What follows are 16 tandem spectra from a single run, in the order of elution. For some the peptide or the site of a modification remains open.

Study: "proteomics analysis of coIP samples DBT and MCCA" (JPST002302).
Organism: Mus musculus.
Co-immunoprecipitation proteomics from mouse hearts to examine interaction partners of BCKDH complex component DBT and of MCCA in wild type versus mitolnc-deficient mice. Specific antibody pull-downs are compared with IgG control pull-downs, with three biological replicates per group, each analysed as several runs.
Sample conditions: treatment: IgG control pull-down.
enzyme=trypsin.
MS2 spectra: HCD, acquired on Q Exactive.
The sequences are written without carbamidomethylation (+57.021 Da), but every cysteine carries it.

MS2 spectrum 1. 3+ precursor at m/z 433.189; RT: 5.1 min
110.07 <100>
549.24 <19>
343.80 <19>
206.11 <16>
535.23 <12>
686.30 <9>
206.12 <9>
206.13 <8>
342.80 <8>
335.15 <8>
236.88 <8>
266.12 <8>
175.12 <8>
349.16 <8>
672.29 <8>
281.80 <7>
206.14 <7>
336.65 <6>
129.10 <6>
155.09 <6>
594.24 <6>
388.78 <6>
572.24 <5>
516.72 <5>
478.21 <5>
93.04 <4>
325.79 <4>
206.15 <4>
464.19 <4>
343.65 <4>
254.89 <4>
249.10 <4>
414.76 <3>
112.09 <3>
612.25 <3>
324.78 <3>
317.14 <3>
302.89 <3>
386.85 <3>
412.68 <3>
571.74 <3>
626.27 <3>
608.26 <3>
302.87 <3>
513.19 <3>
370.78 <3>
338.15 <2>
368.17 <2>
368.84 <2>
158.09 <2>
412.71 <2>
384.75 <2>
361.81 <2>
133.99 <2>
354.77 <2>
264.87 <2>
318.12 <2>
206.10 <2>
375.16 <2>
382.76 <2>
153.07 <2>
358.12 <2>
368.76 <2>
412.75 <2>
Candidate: HQCSVHAE(+14.02)CR - fairly high
PTMs: methylation on E8 | Bond coverage: 7 of 9 | Order not fixed by the main ion series: H1-Q2, C3-S4
Peak assignments: 110.07 -> imm H; 549.24 -> y4; 686.30 -> y5; 335.15 -> y2; 266.12 -> b2; 175.12 -> y1; 594.24 -> b5-H2O; 572.24 -> y9-NH3++; 516.72 -> y8++; 478.21 -> y3; 343.65 -> y5++; 249.10 -> b2-NH3; 112.09 -> imm R-NH3; 612.25 -> b5; 317.14 -> y2-H2O; 571.74 -> y9-H2O++; 513.19 -> b4; 158.09 -> y1-NH3; 318.12 -> y2-NH3; 375.16 -> b6++

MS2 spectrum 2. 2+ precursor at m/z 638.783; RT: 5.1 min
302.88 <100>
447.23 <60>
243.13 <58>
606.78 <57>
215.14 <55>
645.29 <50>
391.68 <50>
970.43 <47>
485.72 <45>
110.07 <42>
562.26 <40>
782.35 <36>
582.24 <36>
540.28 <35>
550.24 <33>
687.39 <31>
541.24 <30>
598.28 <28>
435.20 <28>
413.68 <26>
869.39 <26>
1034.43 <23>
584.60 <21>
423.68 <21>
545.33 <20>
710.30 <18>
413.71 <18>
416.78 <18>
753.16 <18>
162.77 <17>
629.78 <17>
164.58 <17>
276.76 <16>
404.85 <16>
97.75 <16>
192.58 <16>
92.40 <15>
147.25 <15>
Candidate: IETSHM(+15.99)DGTNR - medium
Peak assignments: 447.23 -> y4; 243.13 -> b2; 606.78 -> parent-CH4SO++; 215.14 -> a2; 645.29 -> y6-CH4SO; 391.68 -> y7-CH4SO++; 970.43 -> y9-CH4SO; 110.07 -> imm H; 562.26 -> y5; 782.35 -> y7-CH4SO; 582.24 -> y10++; 550.24 -> y10-CH4SO++; 869.39 -> y8-CH4SO; 1034.43 -> y9; 423.68 -> y7++; 629.78 -> parent-H2O++

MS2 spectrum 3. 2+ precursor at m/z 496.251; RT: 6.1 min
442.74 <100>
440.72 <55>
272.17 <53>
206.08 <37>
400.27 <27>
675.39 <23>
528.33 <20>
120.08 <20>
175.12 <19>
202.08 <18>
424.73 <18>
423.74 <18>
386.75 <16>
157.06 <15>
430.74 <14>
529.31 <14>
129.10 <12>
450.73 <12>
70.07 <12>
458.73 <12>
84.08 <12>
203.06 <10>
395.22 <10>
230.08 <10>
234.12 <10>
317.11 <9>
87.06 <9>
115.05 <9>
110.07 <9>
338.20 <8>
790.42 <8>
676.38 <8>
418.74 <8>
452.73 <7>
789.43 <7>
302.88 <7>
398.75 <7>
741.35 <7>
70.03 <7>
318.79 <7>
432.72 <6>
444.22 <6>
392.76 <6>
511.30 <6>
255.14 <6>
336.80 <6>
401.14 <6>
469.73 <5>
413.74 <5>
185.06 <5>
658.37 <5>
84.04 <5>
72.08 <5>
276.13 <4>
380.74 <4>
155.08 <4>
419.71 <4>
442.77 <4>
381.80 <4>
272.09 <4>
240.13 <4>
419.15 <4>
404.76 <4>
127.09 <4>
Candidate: SN(+0.98)NFQKPR - low; or SNN(+0.98)FQKPR - low
The peaks do not settle the modification site.
Peak assignments, taking the likeliest candidate: 272.17 -> y2; 400.27 -> y3; 675.39 -> y5; 528.33 -> y4; 120.08 -> imm F; 175.12 -> y1; 70.07 -> imm P; 84.08 -> imm K-NH3; 203.06 -> b2; 395.22 -> y6++; 317.11 -> b3; 87.06 -> imm N; 338.20 -> y5++; 452.73 -> y7++; 789.43 -> y6; 444.22 -> y7-NH3++; 511.30 -> y4-NH3; 255.14 -> y2-NH3; 185.06 -> b2-H2O; 658.37 -> y5-NH3; 84.04 -> imm Q-NH3

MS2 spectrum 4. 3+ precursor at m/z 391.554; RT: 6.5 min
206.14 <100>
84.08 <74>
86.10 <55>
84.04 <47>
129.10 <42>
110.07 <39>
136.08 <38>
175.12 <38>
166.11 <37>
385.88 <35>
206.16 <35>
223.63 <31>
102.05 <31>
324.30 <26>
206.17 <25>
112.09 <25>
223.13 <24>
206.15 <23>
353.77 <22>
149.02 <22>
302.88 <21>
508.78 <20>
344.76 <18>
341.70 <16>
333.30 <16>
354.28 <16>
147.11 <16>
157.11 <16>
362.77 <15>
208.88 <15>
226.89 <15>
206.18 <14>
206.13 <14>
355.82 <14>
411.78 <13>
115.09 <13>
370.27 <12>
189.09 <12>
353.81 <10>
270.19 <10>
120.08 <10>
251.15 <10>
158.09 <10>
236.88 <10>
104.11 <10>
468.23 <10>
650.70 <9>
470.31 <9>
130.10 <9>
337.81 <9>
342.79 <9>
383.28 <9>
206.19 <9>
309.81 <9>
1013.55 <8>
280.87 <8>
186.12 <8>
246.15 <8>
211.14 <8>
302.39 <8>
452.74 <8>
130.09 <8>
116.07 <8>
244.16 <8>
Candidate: RLLSQ(+0.98)ENRR - low; or RLLSQEN(+0.98)RR - low
The peaks do not settle the modification site.
Peak assignments, taking the likeliest candidate: 86.10 -> imm L/I; 84.04 -> imm E-H2O; 175.12 -> y1; 166.11 -> y2++; 385.88 -> parent-NH3+++; 102.05 -> imm E; 112.09 -> imm R-NH3; 223.13 -> y3++; 508.78 -> y8++; 157.11 -> y1-H2O; 270.19 -> b2; 158.09 -> y1-NH3; 470.31 -> b4; 383.28 -> b3

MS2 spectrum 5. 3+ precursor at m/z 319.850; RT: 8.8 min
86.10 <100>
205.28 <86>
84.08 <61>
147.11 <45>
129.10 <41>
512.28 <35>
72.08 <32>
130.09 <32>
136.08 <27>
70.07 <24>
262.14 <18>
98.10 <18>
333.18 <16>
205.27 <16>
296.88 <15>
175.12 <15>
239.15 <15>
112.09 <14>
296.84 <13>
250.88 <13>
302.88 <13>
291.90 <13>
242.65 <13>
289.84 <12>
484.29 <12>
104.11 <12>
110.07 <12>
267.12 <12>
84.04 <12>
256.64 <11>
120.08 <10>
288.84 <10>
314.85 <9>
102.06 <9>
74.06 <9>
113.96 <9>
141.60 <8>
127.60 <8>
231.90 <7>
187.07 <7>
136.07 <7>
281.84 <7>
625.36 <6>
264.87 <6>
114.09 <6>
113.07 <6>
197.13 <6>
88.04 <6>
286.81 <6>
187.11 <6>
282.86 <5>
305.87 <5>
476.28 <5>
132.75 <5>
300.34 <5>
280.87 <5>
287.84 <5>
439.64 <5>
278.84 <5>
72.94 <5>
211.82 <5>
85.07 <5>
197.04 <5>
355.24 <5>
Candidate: (+26.02)-VRTELADK - low
Peak assignments: 86.10 -> imm L/I; 84.08 -> imm K-NH3; 147.11 -> y1; 129.10 -> y1-H2O; 512.28 -> b4; 72.08 -> imm V; 130.09 -> y1-NH3; 262.14 -> y2; 98.10 -> a1; 333.18 -> y3; 112.09 -> imm R-NH3; 484.29 -> a4; 84.04 -> imm E-H2O; 256.64 -> b4++; 102.06 -> imm E; 74.06 -> y1++; 141.60 -> b2++; 625.36 -> b5; 88.04 -> imm D; 355.24 -> a3

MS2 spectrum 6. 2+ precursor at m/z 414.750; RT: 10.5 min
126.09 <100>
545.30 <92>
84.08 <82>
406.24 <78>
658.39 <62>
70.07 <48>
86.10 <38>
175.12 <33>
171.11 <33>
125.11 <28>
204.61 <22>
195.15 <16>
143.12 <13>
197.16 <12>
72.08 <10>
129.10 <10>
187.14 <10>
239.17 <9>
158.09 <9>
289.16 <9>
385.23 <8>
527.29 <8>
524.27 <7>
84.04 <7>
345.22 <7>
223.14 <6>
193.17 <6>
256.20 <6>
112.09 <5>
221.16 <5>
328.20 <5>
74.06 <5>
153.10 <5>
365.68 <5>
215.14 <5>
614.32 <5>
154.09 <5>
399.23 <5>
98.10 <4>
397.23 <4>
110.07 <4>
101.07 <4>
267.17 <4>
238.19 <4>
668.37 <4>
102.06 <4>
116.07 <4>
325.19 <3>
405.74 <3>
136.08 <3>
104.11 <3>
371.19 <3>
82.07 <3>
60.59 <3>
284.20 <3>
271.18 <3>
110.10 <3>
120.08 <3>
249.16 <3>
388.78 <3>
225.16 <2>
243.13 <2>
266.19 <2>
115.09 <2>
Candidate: (+42.01)-KLEAGIR - fairly high
PTMs: acetylation on the N-terminus | Bond coverage: 4 of 6 | Order not fixed by the main ion series: E3-A4, G5-I6
Peak assignments: 545.30 -> y5; 84.08 -> imm K-NH3; 406.24 -> parent-NH3++; 658.39 -> y6; 86.10 -> imm L/I; 175.12 -> y1; 171.11 -> b1; 143.12 -> a1; 158.09 -> y1-NH3; 527.29 -> y5-H2O; 524.27 -> b5-NH3; 84.04 -> imm E-H2O; 345.22 -> y3; 256.20 -> a2; 112.09 -> imm R-NH3; 328.20 -> y3-NH3; 215.14 -> int(LE-CO); 399.23 -> y4-NH3; 267.17 -> b2-NH3; 102.06 -> imm E; 405.74 -> parent-H2O++; 371.19 -> int(LEAG); 284.20 -> b2; 271.18 -> y2-NH3; 243.13 -> int(LE); 266.19 -> b2-H2O

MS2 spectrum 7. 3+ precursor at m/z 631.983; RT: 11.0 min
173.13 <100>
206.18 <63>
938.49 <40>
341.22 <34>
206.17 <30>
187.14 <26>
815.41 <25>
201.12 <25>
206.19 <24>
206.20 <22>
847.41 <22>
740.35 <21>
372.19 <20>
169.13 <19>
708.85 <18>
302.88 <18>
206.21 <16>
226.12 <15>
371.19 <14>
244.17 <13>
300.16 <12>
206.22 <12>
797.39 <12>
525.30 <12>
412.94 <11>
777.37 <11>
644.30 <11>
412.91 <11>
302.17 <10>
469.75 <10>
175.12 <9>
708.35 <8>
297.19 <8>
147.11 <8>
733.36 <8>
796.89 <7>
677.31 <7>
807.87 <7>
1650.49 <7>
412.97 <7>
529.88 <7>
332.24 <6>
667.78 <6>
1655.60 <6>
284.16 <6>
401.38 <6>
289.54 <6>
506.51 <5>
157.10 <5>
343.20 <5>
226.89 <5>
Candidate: TVTIKEDQVM(+15.99)QQNPPK, carrying a sodium ion in place of a proton (+21.982 Da) at an undetermined site - low
Peak assignments: 173.13 -> a2; 341.22 -> y3; 815.41 -> y14-CH4SO++; 201.12 -> b2; 847.41 -> y14++; 740.35 -> y12++; 244.17 -> y2; 797.39 -> y13++ isotope; 777.37 -> b13++; 302.17 -> b3; 708.35 -> y12-CH4SO++; 147.11 -> y1; 796.89 -> y13++; 667.78 -> y11-NH3++; 284.16 -> b3-H2O

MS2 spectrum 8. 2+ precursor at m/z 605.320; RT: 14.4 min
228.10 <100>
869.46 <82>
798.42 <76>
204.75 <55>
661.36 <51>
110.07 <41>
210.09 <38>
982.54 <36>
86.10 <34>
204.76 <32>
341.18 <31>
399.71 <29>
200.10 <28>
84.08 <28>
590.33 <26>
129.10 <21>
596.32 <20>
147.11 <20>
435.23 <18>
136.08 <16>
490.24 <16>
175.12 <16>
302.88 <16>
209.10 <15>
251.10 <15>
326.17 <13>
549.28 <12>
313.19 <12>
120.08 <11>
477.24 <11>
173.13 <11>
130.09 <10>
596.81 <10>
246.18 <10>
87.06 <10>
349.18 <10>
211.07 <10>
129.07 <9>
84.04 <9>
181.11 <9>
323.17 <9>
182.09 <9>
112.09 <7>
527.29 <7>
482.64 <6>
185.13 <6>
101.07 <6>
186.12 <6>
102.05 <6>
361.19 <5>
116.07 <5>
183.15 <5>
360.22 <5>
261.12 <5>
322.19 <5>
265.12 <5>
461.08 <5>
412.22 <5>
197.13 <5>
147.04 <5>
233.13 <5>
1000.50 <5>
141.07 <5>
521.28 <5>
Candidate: (+42.01)-NALAHALQSSR - medium
Peak assignments: 228.10 -> b2; 869.46 -> y8; 798.42 -> y7; 661.36 -> y6; 110.07 -> imm H; 210.09 -> b2-H2O; 982.54 -> y9; 86.10 -> imm L/I; 341.18 -> b3; 399.71 -> y7++; 200.10 -> a2; 590.33 -> y5; 596.32 -> parent-H2O++; 435.23 -> y8++; 175.12 -> y1; 209.10 -> int(AH); 549.28 -> b5; 313.19 -> a3; 477.24 -> y4; 596.81 -> parent-NH3++; 87.06 -> imm N; 349.18 -> y3; 211.07 -> b2-NH3; 129.07 -> a1; 84.04 -> imm Q-NH3; 181.11 -> int(AH-CO); 323.17 -> b3-H2O; 112.09 -> imm R-NH3; 527.29 -> y10++; 185.13 -> int(AL); 101.07 -> imm Q; 322.19 -> int(LAH); 412.22 -> b4; 521.28 -> a5

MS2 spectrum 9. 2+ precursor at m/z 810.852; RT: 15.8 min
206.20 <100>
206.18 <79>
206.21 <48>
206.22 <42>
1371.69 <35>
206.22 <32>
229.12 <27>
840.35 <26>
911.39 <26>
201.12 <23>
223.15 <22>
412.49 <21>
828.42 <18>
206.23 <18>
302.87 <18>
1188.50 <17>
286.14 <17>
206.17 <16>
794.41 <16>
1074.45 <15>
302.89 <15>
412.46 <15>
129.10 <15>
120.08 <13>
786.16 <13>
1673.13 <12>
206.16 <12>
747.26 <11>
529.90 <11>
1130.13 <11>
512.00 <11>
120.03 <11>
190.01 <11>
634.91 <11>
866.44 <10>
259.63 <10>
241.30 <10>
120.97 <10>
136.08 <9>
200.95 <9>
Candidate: VEGFNYAGM(+31.99)GNSTNK - very low
Peak assignments: 229.12 -> b2; 840.35 -> y8; 911.39 -> y9; 201.12 -> a2; 1188.50 -> y11; 286.14 -> b3; 1074.45 -> y10; 129.10 -> y1-H2O; 120.08 -> imm F; 136.08 -> imm Y

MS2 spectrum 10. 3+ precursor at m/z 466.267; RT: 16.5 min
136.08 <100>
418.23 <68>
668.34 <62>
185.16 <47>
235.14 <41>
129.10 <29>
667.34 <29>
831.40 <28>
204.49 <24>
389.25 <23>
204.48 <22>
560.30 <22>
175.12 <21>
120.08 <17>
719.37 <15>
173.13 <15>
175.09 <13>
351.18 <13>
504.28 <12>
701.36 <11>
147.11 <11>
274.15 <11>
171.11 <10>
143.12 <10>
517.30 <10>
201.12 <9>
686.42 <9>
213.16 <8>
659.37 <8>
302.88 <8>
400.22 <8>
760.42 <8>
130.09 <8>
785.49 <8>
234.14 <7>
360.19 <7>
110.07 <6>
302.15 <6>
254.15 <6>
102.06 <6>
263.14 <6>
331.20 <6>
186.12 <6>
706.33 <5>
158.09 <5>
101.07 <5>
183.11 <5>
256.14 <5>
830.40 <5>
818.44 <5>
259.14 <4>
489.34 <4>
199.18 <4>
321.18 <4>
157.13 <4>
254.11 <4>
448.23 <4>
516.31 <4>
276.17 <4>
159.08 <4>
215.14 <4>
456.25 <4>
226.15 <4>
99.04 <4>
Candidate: ENLAAPAVLPVSSK picked at isotope +1 - very low; or ENLAAPAVLVPSSK picked at isotope +1 - very low; or RSAIASDPIPLTR - very low
Peak assignments, taking the likeliest candidate: 668.34 -> b7 isotope; 129.10 -> y1-H2O; 667.34 -> b7; 147.11 -> y1; 517.30 -> y5; 130.09 -> y1-NH3; 234.14 -> y2; 102.06 -> a1; 321.18 -> y3

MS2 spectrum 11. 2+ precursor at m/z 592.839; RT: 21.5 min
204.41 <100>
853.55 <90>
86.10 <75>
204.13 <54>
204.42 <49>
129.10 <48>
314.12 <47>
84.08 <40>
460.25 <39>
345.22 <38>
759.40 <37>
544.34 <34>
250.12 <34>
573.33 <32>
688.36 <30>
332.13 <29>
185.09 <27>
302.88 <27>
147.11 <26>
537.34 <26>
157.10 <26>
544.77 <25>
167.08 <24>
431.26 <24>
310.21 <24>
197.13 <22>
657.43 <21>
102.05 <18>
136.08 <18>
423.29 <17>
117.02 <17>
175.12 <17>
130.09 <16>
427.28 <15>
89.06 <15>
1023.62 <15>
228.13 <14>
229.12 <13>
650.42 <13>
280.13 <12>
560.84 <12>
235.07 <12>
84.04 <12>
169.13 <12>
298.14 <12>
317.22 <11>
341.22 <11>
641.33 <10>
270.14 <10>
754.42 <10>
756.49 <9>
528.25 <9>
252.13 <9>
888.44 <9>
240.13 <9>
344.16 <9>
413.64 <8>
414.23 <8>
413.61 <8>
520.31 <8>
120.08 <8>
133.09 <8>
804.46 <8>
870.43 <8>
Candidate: PSM(+15.99)PVILNIGK - high
PTMs: oxidation on M3 | Bond coverage: 9 of 10 | Termini: one end was not made by the enzyme | Order not fixed by the main ion series: P1-S2
Peak assignments: 853.55 -> y8; 86.10 -> imm L/I; 204.13 -> y2; 129.10 -> y1-H2O; 314.12 -> b3-H2O; 84.08 -> imm K-NH3; 544.34 -> y5; 332.13 -> b3; 185.09 -> b2; 147.11 -> y1; 537.34 -> int(PVILN); 157.10 -> a2; 167.08 -> b2-H2O; 431.26 -> y4; 310.21 -> int(PVI); 657.43 -> y6; 423.29 -> int(PVIL); 130.09 -> y1-NH3; 427.28 -> y8++; 1023.62 -> y10-CH4SO; 650.42 -> int(PVILNI); 560.84 -> parent-CH4SO++; 317.22 -> y3; 341.22 -> int(ILN); 641.33 -> b6; 754.42 -> b7; 756.49 -> y7; 528.25 -> b5; 344.16 -> int(M(+15.99)PV); 414.23 -> y4-NH3; 804.46 -> b8-CH4SO

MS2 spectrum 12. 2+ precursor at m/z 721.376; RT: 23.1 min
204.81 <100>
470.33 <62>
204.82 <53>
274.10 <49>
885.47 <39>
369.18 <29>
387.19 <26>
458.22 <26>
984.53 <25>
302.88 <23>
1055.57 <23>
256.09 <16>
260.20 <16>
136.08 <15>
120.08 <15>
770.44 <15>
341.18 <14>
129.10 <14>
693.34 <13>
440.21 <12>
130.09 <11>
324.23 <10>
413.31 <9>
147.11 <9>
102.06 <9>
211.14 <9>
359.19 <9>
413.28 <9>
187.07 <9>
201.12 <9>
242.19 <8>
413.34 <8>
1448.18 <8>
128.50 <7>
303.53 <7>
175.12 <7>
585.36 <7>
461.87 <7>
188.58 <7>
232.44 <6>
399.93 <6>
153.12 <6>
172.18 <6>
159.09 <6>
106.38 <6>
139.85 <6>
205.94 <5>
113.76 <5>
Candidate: (+42.01)-SGSLAVDNADPILK - fairly high
PTMs: acetylation on the N-terminus | Bond coverage: 10 of 13 | Order not fixed by the main ion series: S1-G2, N8-A9, P11-I12
Peak assignments: 470.33 -> y4; 274.10 -> b3; 885.47 -> y8; 369.18 -> b4-H2O; 387.19 -> b4; 458.22 -> b5; 984.53 -> y9; 1055.57 -> y10; 256.09 -> b3-H2O; 260.20 -> y2; 770.44 -> y7; 129.10 -> y1-H2O; 440.21 -> b5-H2O; 130.09 -> y1-NH3; 324.23 -> int(PIL); 147.11 -> y1; 102.06 -> a1; 211.14 -> int(PI); 359.19 -> a4; 187.07 -> b2; 201.12 -> int(SL); 242.19 -> y2-H2O; 585.36 -> y5

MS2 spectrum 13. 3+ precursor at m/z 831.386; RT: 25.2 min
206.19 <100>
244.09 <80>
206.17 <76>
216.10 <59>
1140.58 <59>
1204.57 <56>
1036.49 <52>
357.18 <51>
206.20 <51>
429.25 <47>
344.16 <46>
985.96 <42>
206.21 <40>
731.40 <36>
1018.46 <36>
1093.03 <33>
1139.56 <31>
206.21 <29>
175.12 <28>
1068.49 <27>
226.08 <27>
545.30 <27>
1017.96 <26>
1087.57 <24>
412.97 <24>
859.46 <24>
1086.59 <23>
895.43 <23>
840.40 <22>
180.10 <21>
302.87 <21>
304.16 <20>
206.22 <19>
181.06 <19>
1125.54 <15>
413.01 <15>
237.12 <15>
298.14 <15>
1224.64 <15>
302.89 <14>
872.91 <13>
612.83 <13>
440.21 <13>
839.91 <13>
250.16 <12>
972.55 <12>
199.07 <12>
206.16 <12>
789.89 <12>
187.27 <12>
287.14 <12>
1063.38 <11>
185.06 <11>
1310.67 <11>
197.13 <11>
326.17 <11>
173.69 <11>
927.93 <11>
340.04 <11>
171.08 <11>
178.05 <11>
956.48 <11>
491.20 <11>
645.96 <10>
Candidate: NELTYQM(+15.99)EQDHN(+0.98)LQSVLQER - fairly high
PTMs: oxidation on M7 and deamidation on N12 | Bond coverage: 11 of 19 | Order not fixed by the main ion series: N1-E2, Y5-D10, S15-V16, L17-Q18
Peak assignments: 244.09 -> b2; 216.10 -> a2; 1036.49 -> y17-CH4SO++; 357.18 -> b3; 985.96 -> y16-CH4SO++; 731.40 -> y6; 1018.46 -> y16++ isotope; 175.12 -> y1; 1068.49 -> y17++; 226.08 -> b2-H2O; 545.30 -> y4; 1017.96 -> y16++; 1087.57 -> y9; 859.46 -> y7; 304.16 -> y2; 1224.64 -> y10; 612.83 -> y10++; 440.21 -> b4-H2O; 972.55 -> y8

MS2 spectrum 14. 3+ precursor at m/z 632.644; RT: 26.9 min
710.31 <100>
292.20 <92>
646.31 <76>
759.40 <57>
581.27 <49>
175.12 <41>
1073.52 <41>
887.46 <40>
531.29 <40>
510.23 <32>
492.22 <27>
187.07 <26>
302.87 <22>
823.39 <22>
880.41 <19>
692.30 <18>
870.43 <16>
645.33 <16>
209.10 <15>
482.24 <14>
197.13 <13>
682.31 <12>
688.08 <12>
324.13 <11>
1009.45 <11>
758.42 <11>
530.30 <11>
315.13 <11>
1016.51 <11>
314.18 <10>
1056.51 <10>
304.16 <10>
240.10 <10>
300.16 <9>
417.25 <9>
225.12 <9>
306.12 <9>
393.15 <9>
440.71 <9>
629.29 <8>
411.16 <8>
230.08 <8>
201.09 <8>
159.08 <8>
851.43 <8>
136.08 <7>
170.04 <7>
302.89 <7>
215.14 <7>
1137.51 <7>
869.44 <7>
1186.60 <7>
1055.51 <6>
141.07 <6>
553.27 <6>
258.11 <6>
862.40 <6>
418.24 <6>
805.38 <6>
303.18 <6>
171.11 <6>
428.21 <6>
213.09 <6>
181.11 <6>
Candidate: HADSVAELGEQIDNLQ(+0.98)R - fairly high
PTMs: deamidation on Q16 | Bond coverage: 15 of 16 | Order not fixed by the main ion series: H1-A2
Peak assignments: 710.31 -> b7; 646.31 -> y5; 759.40 -> y6; 581.27 -> b6; 175.12 -> y1; 1073.52 -> y9; 887.46 -> y7; 531.29 -> y4; 510.23 -> b5; 492.22 -> b5-H2O; 187.07 -> int(AD); 823.39 -> b8; 880.41 -> b9; 692.30 -> b7-H2O; 870.43 -> y7-NH3; 209.10 -> b2; 482.24 -> a5; 682.31 -> a7; 324.13 -> b3; 1009.45 -> b10; 315.13 -> int(GEQ); 1016.51 -> y8; 304.16 -> y2; 240.10 -> int(EQ-H2O); 300.16 -> int(VAE); 417.25 -> y3; 306.12 -> b3-H2O; 393.15 -> b4-H2O; 440.71 -> b9++; 629.29 -> y5-NH3; 411.16 -> b4; 230.08 -> int(DN); 201.09 -> int(AE); 159.08 -> int(AD-CO); 1137.51 -> b11; 869.44 -> y7-H2O; 1186.60 -> y10; 1055.51 -> y9-H2O; 553.27 -> a6; 258.11 -> int(EQ); 862.40 -> b9-H2O; 805.38 -> b8-H2O; 171.11 -> int(VA); 428.21 -> int(LGEQ); 181.11 -> a2

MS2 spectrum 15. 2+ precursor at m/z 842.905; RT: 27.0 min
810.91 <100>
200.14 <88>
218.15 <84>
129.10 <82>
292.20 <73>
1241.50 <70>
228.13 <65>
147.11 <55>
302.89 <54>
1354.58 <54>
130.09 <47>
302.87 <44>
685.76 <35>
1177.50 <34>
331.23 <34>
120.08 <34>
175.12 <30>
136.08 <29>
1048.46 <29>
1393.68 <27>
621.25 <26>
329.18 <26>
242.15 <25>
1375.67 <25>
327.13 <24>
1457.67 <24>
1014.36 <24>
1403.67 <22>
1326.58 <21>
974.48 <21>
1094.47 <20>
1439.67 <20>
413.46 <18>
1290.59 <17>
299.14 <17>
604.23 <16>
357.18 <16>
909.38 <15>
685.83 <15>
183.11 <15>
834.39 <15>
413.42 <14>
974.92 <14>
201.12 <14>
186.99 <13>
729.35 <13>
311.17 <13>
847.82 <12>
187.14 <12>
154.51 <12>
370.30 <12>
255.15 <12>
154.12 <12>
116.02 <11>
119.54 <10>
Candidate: NLTEEM(+15.99)AGLDEIIAK, carrying a sodium ion in place of a proton (+21.982 Da) at an undetermined site - low
Peak assignments: 810.91 -> parent-CH4SO++; 200.14 -> a2; 218.15 -> y2; 129.10 -> y1-H2O; 1241.50 -> b11; 228.13 -> b2; 147.11 -> y1; 1354.58 -> b12; 130.09 -> y1-NH3; 1177.50 -> b11-CH4SO; 331.23 -> y3; 1393.68 -> y13-CH4SO; 329.18 -> b3; 242.15 -> int(AGL); 1457.67 -> y13; 1403.67 -> b13-CH4SO; 1326.58 -> a12; 1439.67 -> y13-H2O; 1290.59 -> b12-CH4SO; 357.18 -> int(AGLD); 834.39 -> parent-NH3++; 201.12 -> y2-NH3; 729.35 -> y13++; 311.17 -> b3-H2O

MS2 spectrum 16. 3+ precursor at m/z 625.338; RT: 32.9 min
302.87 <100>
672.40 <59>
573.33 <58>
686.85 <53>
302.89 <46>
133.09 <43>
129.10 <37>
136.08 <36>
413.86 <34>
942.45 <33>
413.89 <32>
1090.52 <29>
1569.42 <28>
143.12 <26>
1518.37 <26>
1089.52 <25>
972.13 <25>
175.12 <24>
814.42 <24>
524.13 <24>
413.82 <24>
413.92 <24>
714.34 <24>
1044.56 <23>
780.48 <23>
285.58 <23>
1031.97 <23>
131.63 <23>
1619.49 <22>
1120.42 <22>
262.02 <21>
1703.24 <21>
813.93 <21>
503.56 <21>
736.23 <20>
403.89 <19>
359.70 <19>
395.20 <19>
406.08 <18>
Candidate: LREGQ(+0.98)EVEFLVTSLPR - fairly high
PTMs: deamidation on Q5 | Bond coverage: 6 of 15 | Order not fixed by the main ion series: L1-E6, V7-E8, T12-P15
Peak assignments: 672.40 -> y6; 573.33 -> y5; 942.45 -> b8; 1090.52 -> b9 isotope; 1089.52 -> b9; 175.12 -> y1; 714.34 -> b6